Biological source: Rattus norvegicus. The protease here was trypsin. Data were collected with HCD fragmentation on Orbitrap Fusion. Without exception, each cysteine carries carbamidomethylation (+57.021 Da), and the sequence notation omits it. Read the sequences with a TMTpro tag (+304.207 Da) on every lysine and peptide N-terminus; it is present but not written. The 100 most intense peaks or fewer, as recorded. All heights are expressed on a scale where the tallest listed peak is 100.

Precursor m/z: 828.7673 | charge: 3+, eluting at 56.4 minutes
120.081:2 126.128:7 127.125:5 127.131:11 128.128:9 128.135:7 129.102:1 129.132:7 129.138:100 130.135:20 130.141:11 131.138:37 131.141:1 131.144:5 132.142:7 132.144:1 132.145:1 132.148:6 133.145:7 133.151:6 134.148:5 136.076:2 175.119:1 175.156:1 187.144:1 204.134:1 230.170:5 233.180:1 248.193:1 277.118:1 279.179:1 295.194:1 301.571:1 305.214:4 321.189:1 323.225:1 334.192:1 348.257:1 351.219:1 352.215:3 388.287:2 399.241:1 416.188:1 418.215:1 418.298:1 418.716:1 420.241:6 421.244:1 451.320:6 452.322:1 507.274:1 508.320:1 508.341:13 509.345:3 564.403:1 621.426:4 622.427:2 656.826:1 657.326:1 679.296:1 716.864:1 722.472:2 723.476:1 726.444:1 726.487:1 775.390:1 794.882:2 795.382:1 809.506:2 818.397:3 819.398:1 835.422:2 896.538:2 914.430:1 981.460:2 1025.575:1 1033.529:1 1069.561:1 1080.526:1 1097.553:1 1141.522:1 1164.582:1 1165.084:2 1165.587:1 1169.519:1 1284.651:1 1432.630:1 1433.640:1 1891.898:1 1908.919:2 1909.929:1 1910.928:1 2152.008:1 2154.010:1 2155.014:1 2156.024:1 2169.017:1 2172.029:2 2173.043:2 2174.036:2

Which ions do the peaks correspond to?
y1 (451.320), y2 (508.341), y3 (621.426), y4 (722.472), y5 (809.506), y6 (896.538), y7 (1025.575), b1 (420.241), b2 (507.274), b5 (835.422), b5++ (418.215), b7 (1097.553), b9++ (656.826), b11++ (794.882), b5-NH3 (818.397), b6-NH3 (981.460), b7-NH3 (1080.526), a7 (1069.561), int FE (277.118), int SGRD (416.188), immonium F (120.081), immonium Y (136.076), tag ion (305.214), reporter ion (126.128), reporter ion (127.125), reporter ion (127.131), reporter ion (128.128), reporter ion (128.135), reporter ion (129.132), reporter ion (129.138), reporter ion (130.135), reporter ion (130.141), reporter ion (131.138), reporter ion (131.141), reporter ion (131.144), reporter ion (132.142), reporter ion (132.144), reporter ion (132.145), reporter ion (132.148), reporter ion (133.145), reporter ion (133.151), reporter ion (134.148), b5++ isotope (418.716), b1 isotope (421.244), y1 isotope (452.322), y2 isotope (509.345), y3 isotope (622.427), b9++ isotope (657.326), y4 isotope (723.476), b11++ isotope (795.382), b5-NH3 isotope (819.398)

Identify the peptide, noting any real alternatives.
DSGRDYVSQFESSTLGK
Probability: 0.99

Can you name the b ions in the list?
b1, b2, b5, b7, b9 and b11.

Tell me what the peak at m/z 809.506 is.
The signal at m/z 809.506 corresponds to y5, namely the last 5 residues (STLGK), charge 1+.